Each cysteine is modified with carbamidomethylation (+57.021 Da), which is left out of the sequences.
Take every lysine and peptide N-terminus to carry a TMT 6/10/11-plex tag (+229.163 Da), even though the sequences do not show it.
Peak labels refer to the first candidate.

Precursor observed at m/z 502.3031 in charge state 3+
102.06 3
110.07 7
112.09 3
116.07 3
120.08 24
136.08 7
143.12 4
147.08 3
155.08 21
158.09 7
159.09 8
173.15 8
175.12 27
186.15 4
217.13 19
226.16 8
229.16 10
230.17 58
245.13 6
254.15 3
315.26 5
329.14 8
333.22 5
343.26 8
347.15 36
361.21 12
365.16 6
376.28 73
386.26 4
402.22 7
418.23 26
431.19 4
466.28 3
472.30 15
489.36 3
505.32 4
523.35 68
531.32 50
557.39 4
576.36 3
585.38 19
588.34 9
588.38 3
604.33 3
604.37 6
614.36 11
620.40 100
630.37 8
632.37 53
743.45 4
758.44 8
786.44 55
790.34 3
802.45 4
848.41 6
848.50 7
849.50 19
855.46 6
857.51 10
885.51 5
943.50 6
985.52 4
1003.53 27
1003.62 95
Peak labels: 620.40 = y3, 376.28 = y1, 523.35 = y2, 230.17 = whole tag, 786.44 = b6, 632.37 = b4, 531.32 = b3, 418.23 = b2, 120.08 = imm(F), 155.08 = int. PG, 217.13 = int. PF-CO, 361.21 = b1, 614.36 = b4-H2O, 857.51 = a7, 758.44 = a6, 604.37 = a4, 245.13 = int. PF, 333.22 = a1, 885.51 = b7, 254.15 = int. PGV
Best candidate: MGITPGVPFK
Conf.: confident, 99%
Monoisotopic mass: 1503.8889 Da | Precursor error: -0.9 ppm | Matched intensity: 58% | From protein: DUF1254 domain-containing protein (H16_B1582, Q0K0V5) | Position in protein: 269-278 | Protein's organism: Cupriavidus necator

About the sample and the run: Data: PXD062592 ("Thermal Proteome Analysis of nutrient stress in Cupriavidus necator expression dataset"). The sample material stems from Cupriavidus necator H16. The protein sample was treated with trypsin for digestion. Instrument for these spectra: Q Exactive. The peak lists were processed by MaxQuant, which moves fragments of known charge to their 1+ m/z.